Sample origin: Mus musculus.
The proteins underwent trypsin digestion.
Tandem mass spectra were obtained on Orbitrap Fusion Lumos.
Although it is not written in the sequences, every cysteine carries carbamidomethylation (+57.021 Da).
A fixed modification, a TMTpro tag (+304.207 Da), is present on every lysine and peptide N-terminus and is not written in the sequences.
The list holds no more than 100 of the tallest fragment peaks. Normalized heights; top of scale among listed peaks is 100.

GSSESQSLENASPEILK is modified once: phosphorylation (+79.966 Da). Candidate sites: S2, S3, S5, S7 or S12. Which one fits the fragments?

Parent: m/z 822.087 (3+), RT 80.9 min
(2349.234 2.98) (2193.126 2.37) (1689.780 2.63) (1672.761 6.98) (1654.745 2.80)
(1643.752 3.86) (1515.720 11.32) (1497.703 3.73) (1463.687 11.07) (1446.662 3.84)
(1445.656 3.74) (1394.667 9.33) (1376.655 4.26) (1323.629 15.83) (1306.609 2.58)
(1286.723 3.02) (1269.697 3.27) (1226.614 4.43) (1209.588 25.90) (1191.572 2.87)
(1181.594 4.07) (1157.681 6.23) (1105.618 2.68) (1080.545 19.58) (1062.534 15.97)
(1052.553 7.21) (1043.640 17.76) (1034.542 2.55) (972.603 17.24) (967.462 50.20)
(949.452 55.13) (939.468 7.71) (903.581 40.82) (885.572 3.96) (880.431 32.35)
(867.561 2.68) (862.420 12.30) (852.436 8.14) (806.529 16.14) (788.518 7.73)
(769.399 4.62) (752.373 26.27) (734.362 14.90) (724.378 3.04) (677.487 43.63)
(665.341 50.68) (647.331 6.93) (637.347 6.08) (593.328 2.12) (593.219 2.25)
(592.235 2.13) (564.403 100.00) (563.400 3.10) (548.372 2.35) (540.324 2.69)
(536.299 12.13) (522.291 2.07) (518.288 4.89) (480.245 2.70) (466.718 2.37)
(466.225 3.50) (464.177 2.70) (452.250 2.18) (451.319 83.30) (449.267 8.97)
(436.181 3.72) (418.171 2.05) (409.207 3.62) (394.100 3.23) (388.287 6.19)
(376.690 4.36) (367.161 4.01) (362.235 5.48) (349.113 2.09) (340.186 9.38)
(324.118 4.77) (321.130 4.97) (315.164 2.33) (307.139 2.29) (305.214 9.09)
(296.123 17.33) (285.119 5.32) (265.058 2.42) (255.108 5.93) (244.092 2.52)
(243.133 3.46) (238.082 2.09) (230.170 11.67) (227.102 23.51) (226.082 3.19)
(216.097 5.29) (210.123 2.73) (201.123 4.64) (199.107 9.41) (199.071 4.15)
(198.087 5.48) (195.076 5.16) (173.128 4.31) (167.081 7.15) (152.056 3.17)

The residue carrying it is S12: GSSESQSLENAS(ph)PEILK. Placement on S12 fits b7 at 967.462, b8 at 1080.545 and b9 at 1209.588; placement on S7 does not. Putting the modification on S12 matches b5 at 752.373, b6 at 880.431 and b7 at 967.462; putting it on S5 does not. b4 at 665.341, b6 at 880.431 and b7 at 967.462 can be matched with the modification on S12, but not with it on S3.

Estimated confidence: 0.99
Labelled peaks: 173.13 (internal SL-CO); 198.09 (internal SQ-H2O); 199.11 (internal PE-CO); 201.12 (internal SL); 216.10 (internal SQ); 226.08 (internal EN-H2O); 227.10 (internal PE); 243.13 (internal LE); 244.09 (internal EN); 265.06 (internal S(ph)P); 305.21 (tag ion); 340.19 (internal PEI); 362.24 (b1); 394.10 (internal S(ph)PE); 449.27 (b2); 451.32 (y1); 518.29 (b3-H2O); 536.30 (b3); 564.40 (y2); 637.35 (a4); 647.33 (b4-H2O); 665.34 (b4); 677.49 (y3); 724.38 (a5); 734.36 (b5-H2O); 752.37 (b5); 788.52 (y4-H2O); 806.53 (y4); 852.44 (a6); 862.42 (b6-H2O); 880.43 (b6); 885.57 (y5-H2O); 903.58 (y5); 939.47 (a7); 949.45 (b7-H2O); 967.46 (b7); 972.60 (y6-H3PO4); 1043.64 (y7-H3PO4); 1052.55 (a8); 1062.53 (b8-H2O); 1080.55 (b8); 1157.68 (y8-H3PO4); 1181.59 (a9); 1191.57 (b9-H2O); 1209.59 (b9); 1286.72 (y9-H3PO4); 1306.61 (b10-NH3); 1323.63 (b10); 1376.66 (b11-H2O); 1394.67 (b11); 1463.69 (b12-H3PO4); 1689.78 (b14-H3PO4)